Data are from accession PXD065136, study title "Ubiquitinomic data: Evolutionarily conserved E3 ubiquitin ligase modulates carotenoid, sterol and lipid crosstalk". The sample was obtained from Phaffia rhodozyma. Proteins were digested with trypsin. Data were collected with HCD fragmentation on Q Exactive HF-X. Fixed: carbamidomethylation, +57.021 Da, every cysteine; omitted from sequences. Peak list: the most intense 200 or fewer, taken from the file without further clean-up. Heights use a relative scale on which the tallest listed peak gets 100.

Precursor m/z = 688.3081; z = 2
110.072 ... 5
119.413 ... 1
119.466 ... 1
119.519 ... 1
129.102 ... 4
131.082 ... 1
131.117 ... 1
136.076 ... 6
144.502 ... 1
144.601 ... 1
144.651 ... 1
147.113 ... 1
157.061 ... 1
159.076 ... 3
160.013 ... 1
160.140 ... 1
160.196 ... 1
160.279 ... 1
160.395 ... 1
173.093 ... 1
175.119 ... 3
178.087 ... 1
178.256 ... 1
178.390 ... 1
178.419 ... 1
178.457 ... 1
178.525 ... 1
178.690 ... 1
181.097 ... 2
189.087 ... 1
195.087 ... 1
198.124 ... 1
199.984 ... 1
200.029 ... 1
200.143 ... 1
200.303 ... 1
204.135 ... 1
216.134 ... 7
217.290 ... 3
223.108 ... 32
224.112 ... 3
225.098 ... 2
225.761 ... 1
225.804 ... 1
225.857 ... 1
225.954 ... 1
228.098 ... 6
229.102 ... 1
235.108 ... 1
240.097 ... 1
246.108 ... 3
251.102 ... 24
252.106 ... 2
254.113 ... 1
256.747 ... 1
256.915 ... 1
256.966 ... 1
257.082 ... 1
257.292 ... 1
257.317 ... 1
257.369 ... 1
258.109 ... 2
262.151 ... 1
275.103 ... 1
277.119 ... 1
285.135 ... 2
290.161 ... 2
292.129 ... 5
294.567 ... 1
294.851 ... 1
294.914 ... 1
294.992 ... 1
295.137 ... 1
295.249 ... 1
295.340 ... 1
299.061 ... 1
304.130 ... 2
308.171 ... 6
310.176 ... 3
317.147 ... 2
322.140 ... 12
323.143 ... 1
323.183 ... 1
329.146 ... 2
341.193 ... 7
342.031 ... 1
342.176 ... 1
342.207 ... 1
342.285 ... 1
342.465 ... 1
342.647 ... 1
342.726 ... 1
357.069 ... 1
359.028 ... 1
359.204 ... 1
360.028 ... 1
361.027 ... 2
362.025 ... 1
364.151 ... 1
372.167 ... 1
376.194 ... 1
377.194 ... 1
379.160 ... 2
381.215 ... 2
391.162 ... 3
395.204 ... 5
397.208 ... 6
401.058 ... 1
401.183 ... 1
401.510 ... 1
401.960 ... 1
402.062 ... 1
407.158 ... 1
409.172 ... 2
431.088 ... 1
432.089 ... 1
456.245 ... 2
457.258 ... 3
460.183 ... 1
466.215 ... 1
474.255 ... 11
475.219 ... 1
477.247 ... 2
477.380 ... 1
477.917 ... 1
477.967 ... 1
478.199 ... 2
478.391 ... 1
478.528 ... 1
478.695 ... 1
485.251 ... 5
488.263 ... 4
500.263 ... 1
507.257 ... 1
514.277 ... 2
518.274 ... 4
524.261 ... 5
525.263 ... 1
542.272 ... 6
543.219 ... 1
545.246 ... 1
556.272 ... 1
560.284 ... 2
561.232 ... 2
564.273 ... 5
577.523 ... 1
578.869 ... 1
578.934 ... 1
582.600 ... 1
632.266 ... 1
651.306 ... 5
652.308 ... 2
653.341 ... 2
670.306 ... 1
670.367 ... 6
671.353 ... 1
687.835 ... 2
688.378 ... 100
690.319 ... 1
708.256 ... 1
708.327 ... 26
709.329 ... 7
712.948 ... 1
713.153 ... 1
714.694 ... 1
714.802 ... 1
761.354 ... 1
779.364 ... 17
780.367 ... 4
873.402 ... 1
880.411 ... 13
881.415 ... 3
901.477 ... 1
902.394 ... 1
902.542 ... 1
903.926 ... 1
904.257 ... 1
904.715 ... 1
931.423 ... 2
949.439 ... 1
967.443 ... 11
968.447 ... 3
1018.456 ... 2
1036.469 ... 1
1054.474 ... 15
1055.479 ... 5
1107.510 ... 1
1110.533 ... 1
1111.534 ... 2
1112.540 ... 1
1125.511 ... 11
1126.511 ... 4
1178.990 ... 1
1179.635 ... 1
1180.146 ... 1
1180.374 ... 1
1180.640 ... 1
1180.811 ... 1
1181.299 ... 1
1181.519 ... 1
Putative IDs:
1) SYASSTAGSSTNSR [almost certain, 99%]
Mods: none
Elemental formula: C53H86N18O25
Theoretical neutral mass: 1374.6012 Da
Precursor mass error: +0.4 ppm
Bonds covered: 11 of 13
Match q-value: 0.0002
Precursor neutral mass: 1374.602 Da
Order not fixed by the main ion series: S1-Y2, S10-T11
Annotated peaks: {"223.108": "a2", "708.327": "y7", "251.102": "b2", "779.364": "y8", "1054.474": "y11", "880.411": "y9", "322.140": "b3", "967.443": "y10", "1125.511": "y12", "709.329": "y7 13C", "136.076": "imm(Y)", "228.098": "int ASS-H2O", "1055.479": "y11 13C", "651.306": "y6", "564.273": "y5", "1126.511": "y12 13C", "780.367": "y8 13C", "159.076": "int AS", "246.108": "int ASS", "391.162": "b4-H2O", "224.112": "a2 13C", "968.447": "y10 13C", "175.119": "y1", "881.415": "y9 13C", "409.172": "b4", "652.308": "y6 13C", "304.130": "b3-H2O", "252.106": "b2 13C", "317.147": "int STAG", "761.354": "y8-H2O", "1036.469": "y11-H2O", "376.194": "y3", "235.108": "int YA", "475.219": "y10-H2O++", "189.087": "int ST", "1107.510": "y12-H2O", "262.151": "y2", "949.439": "y10-H2O", "131.082": "int AS-CO", "173.093": "int TA", "690.319": "y7-H2O", "323.143": "b3 13C", "229.102": "int ASS-H2O 13C"}